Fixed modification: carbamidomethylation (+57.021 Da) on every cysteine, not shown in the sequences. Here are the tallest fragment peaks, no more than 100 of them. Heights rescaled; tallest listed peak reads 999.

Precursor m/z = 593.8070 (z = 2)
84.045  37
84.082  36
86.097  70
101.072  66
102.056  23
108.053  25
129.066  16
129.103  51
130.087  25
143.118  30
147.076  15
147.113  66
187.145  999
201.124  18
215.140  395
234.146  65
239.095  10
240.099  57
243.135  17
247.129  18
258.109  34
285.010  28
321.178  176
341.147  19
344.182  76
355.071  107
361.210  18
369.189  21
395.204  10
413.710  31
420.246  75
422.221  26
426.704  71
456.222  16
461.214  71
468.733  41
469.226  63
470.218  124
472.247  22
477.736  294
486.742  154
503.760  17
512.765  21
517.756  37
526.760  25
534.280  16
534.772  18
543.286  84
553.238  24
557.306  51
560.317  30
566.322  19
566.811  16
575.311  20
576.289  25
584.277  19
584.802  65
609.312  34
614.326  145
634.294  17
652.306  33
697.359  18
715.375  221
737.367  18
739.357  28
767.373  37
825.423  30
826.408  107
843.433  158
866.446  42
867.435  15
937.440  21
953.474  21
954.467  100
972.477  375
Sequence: TLEQTGHVSSK
Match probability: 0.99
Lower-ranked matches: none found
Modified residues: none
Share of listed intensity explained: 79%
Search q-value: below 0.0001
Protein match: Ras GTPase-activating-like protein IQGAP2 (Iqgap2, Q3UQ44)
Taxon: Mus musculus
Precursor neutral mass: 1185.599 Da
Identified fragments: 147.113 = y1; 234.146 = y2; 321.178 = y3; 420.246 = y4; 557.306 = y5; 614.326 = y6; 715.375 = y7; 843.433 = y8; 422.221 = y8^2; 972.477 = y9; 486.742 = y9^2; 543.286 = y10^2; 215.140 = b2; 344.182 = b3; 767.373 = b7; 866.446 = b8; 953.474 = b9; 129.103 = y1-H2O; 130.087 = y1-NH3; 697.359 = y7-H2O; 825.423 = y8-H2O; 826.408 = y8-NH3; 413.710 = y8-NH3^2; 954.467 = y9-H2O; 477.736 = y9-H2O^2; 534.280 = y10-H2O^2; 534.772 = y10-NH3^2; 187.145 = a2; 584.802 = prec-H2O^2; 240.099 = internal EQ-H2O; 243.135 = internal LE; 258.109 = internal EQ; 395.204 = internal TGHV; 84.045 = imm(E-H2O); 84.082 = imm(K-NH3); 86.097 = imm(L/I); 101.072 = imm(Q); 102.056 = imm(E)

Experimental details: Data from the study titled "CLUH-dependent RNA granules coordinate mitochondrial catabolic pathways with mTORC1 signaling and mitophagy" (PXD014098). The sample comes from Mus musculus. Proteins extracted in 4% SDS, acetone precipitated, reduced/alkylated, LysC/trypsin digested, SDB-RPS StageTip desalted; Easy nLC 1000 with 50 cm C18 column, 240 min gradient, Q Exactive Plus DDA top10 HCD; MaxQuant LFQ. Sample conditions: material: primary hepatocytes; genotype: liver-specific Cluh knockout. The protein sample was treated with trypsin for digestion. Ions fragmented via HCD.